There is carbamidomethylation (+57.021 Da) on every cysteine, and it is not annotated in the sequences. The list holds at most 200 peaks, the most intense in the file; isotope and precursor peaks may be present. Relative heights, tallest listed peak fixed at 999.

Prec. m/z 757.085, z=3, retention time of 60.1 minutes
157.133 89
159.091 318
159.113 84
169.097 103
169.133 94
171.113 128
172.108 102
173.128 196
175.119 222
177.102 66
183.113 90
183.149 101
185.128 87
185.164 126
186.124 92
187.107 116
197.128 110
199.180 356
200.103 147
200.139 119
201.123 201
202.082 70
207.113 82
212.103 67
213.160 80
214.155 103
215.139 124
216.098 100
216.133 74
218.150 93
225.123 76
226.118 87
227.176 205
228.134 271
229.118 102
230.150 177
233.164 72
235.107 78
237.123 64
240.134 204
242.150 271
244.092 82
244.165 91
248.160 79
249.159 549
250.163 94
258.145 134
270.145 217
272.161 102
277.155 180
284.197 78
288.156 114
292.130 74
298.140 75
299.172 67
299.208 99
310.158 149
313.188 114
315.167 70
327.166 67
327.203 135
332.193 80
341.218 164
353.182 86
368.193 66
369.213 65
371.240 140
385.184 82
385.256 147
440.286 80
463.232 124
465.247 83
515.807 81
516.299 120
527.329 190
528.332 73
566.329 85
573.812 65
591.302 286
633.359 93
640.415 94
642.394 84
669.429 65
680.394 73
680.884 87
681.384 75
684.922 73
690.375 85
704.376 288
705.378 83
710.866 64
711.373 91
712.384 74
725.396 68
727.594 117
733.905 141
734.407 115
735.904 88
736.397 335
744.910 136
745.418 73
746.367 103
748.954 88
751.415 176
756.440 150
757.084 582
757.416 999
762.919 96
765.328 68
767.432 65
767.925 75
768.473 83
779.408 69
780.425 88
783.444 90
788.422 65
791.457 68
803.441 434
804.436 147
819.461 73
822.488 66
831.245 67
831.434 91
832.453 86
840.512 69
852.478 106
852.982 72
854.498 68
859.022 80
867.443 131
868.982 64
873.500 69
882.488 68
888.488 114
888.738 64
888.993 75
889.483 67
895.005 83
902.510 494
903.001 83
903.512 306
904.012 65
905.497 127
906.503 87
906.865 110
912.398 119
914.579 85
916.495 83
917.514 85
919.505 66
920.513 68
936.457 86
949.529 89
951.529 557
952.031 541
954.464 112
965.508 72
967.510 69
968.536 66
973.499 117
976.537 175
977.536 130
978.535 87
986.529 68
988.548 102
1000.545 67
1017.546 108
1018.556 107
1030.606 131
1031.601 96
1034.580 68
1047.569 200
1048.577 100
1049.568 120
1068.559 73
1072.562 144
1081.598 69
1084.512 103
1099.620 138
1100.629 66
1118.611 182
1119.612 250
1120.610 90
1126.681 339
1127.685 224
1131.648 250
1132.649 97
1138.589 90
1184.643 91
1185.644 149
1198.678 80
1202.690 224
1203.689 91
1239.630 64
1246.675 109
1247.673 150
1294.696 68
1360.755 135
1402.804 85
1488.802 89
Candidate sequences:
1. [Gln->pyro-Glu]-QQKPTGLMSIATKVVIQMNAK (high, 99%)
Modified residues: cyclisation to pyroglutamate on the N-terminus
Formula: C99H173N27O29S2
Explained intensity: 34%
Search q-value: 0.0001
From protein: Protein aubergine (aub, O76922)
Protein positions: 595-615
Observed mass: 2268.233 Da
Order not shown by the fragments: Q1-K3, G6-L7, I16-Q17, A20-K21
Explained peaks: 200.14 y2-H2O | 201.12 y2-NH3 | 212.10 a2 | 218.15 y2 | 272.16 internal-TGL | 315.17 y3-NH3 | 327.20 internal-KPT | 332.19 y3 | 341.22 internal-VIQ | 368.19 b3 | 369.21 internal-PTGL | 440.29 internal-VVIQ | 463.23 y4 | 465.25 b4 | 515.81 y9²⁺ | 566.33 y10²⁺ | 704.38 y6 | 705.38 y6 13C | 725.40 b14-NH3²⁺ | 733.91 b14²⁺ | 734.41 b14²⁺ 13C | 736.40 b7 | 751.42 precursor-NH3³⁺ | 757.08 precursor³⁺ | 757.42 precursor³⁺ 13C | 767.43 y14²⁺ | 783.44 b15²⁺ | 803.44 y7 | 852.48 y16²⁺ | 852.98 y16²⁺ 13C | 867.44 b8 | 895.01 b17-H2O²⁺ | 902.51 y8 | 903.51 y8 13C | 936.46 b9-H2O | 951.53 y18²⁺ | 952.03 y18²⁺ 13C | 954.46 b9 | 1017.55 b19-H2O²⁺ | 1030.61 y9 | 1031.60 y9 13C | 1131.65 y10 | 1132.65 y10 13C | 1138.59 b11 | 1202.69 y11 | 1203.69 y11 13C | 1239.63 b12 | 1402.80 y13

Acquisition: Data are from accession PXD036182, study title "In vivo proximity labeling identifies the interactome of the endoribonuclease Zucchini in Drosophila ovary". The sample derives from Drosophila melanogaster. Conditions of this sample: material: ovary; genotype: transgenic Zucchini-TurboID; treatment: bait: Zucchini-TurboID; extract: streptavidin-enriched biotinylated peptides. Digestion enzyme: trypsin. These are HCD spectra acquired on Orbitrap Eclipse.